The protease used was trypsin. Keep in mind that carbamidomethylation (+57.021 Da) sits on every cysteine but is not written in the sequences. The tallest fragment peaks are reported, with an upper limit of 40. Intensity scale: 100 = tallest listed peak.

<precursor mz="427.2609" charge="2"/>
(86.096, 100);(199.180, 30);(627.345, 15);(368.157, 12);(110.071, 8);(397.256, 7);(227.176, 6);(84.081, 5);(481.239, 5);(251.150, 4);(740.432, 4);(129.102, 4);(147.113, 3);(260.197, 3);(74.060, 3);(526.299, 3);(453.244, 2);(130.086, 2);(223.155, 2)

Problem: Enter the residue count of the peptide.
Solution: 7 residues in total.

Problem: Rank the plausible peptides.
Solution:
1. LLTEHLK 99%

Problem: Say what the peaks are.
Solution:
  147.113 y1
  260.197 y2
  397.256 y3
  526.299 y4
  627.345 y5
  740.432 y6
  227.176 b2
  129.102 y1-H2O
  130.086 y1-NH3
  199.180 a2
  223.155 internal-HL-CO
  251.150 internal-HL
  368.157 internal-TEH
  481.239 internal-LTEH
  74.060 imm(T)
  84.081 imm(K-NH3)
  86.096 imm(L/I)
  110.071 imm(H)

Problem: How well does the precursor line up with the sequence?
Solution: The error is +0.4 ppm, given a calculated m/z of 427.2607.

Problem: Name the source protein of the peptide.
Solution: Small ribosomal subunit protein uS15 (rpsO, P56022, Helicobacter pylori), residues 38 to 44.

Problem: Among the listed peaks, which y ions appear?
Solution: y1, y2, y3, y4, y5 and y6.

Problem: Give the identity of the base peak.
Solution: m/z 86.096 represents imm(L/I), namely the immonium ion of leucine or isoleucine.